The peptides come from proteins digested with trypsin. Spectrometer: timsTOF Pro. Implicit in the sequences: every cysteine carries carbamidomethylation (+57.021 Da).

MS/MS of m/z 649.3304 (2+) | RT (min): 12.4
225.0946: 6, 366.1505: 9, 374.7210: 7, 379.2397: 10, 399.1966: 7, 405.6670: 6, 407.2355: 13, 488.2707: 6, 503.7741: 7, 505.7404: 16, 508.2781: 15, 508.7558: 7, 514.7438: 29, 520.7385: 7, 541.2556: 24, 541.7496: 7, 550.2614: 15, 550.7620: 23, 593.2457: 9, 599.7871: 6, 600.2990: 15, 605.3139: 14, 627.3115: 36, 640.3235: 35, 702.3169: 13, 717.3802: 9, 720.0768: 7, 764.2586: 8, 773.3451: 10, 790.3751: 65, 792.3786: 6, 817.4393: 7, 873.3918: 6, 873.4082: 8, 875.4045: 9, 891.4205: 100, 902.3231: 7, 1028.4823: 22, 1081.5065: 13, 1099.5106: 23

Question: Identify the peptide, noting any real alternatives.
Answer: VVAHTYLDSHR
How sure: 99%
Runners-up: n/a

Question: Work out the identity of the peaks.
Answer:
- 225.0946: int(SH)
- 379.2397: a4
- 407.2355: b4
- 505.7404: y8-H2O(2+)
- 508.2781: b5
- 514.7438: y8(2+)
- 541.2556: y9-H2O(2+)
- 541.7496: y9-NH3(2+)
- 550.2614: y9(2+)
- 627.3115: y5
- 640.3235: prec-H2O(2+)
- 773.3451: y6-NH3
- 790.3751: y6
- 873.4082: y7-H2O
- 891.4205: y7
- 1028.4823: y8
- 1081.5065: y9-H2O
- 1099.5106: y9

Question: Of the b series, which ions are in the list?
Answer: b4 and b5.

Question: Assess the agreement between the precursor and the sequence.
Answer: We calculate m/z 649.3360, so the error is -8.7 ppm.

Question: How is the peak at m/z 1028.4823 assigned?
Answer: Assignment for m/z 1028.4823: y8, i.e. the last 8 residues (HTYLDSHR), charge 1+.